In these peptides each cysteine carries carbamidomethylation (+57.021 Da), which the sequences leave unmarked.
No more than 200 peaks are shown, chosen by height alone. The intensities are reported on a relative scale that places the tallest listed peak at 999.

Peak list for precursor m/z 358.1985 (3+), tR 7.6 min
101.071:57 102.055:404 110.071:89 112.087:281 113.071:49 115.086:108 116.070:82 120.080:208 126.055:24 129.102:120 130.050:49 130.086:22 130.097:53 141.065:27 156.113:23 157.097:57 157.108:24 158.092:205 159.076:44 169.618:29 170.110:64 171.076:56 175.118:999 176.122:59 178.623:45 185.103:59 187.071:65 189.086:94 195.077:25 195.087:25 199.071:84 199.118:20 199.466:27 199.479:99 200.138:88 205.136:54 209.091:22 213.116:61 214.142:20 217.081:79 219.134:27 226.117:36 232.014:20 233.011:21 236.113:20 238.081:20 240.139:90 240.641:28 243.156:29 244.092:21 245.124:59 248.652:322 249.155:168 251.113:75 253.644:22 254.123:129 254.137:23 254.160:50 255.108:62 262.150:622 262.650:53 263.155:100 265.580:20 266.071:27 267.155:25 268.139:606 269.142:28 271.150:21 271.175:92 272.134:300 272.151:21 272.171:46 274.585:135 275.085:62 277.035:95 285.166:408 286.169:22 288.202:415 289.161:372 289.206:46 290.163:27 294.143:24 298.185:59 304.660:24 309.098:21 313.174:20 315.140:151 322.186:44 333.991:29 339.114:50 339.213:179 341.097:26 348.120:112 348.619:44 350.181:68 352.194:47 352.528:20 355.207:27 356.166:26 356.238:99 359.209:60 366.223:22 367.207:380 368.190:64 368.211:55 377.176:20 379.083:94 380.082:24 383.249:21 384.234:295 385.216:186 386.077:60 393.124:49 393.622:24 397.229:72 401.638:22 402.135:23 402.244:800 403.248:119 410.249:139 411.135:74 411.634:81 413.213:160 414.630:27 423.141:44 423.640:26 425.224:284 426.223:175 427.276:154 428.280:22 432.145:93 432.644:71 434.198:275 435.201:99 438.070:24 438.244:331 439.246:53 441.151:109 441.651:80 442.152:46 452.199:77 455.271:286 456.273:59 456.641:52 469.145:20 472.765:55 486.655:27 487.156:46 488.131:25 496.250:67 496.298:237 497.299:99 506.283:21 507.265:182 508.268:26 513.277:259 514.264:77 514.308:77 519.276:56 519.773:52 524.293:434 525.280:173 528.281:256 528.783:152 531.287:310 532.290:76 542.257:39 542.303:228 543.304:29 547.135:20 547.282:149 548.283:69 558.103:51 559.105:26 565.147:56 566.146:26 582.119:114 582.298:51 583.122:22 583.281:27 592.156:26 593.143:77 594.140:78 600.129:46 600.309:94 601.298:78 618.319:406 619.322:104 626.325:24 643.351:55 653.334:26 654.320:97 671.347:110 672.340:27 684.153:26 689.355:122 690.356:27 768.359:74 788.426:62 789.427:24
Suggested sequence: QRVASENLR (0.99)
Modified residues: none | Elemental formula: C43H77N17O15 | Mass error: -4.5 ppm | Explained intensity: 49% | Protein match: Nuclear mitotic apparatus protein 1 (NUMA1, Q14980) | Location: 1304-1312 | Taxon: Homo sapiens | Measured neutral mass: 1071.574 Da | Residues whose order the peaks leave open: none
Fragment matches:
mz,ion
101.071,a1
102.055,E immonium
112.087,R-NH3 immonium
141.065,int(AS-H2O)
157.108,y1-H2O
158.092,y1-NH3
159.076,int(AS)
175.118,y1
176.122,y1 isotope
189.086,int(SE-CO)
199.071,int(SE-H2O)
217.081,int(SE)
219.134,b4-H2O++
244.092,int(EN)
267.155,b2-H2O
268.139,b2-NH3
269.142,b2-NH3 isotope
271.175,y2-NH3
285.166,b2
286.169,b2 isotope
288.202,y2
289.206,y2 isotope
352.194,precursor-H2O+++
352.528,precursor-H2O+++ isotope
356.238,a3
366.223,b3-H2O
367.207,b3-NH3
368.211,b3-NH3 isotope
384.234,b3
385.216,y3-NH3
402.244,y3
403.248,y3 isotope
427.276,a4
428.280,a4 isotope
438.244,b4-NH3
439.246,b4-NH3 isotope
455.271,b4
456.273,b4 isotope
472.765,y8++
513.277,y4-H2O
514.264,y4-NH3
514.308,a5
524.293,b5-H2O
525.280,b5-NH3
531.287,y4
532.290,y4 isotope
542.303,b5
543.304,b5 isotope
600.309,y5-H2O
618.319,y5
619.322,y5 isotope
643.351,a6
653.334,b6-H2O
654.320,b6-NH3
671.347,b6
689.355,y6
690.356,y6 isotope
768.359,b7-NH3
788.426,y7
789.427,y7 isotope

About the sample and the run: Organism of origin: Homo sapiens. Conditions of this sample: strain: HEK293; material: cells; extract: total proteome; method: SILAC labelling; fraction: 01. The protease here was trypsin. Spectra were acquired by HCD fragmentation.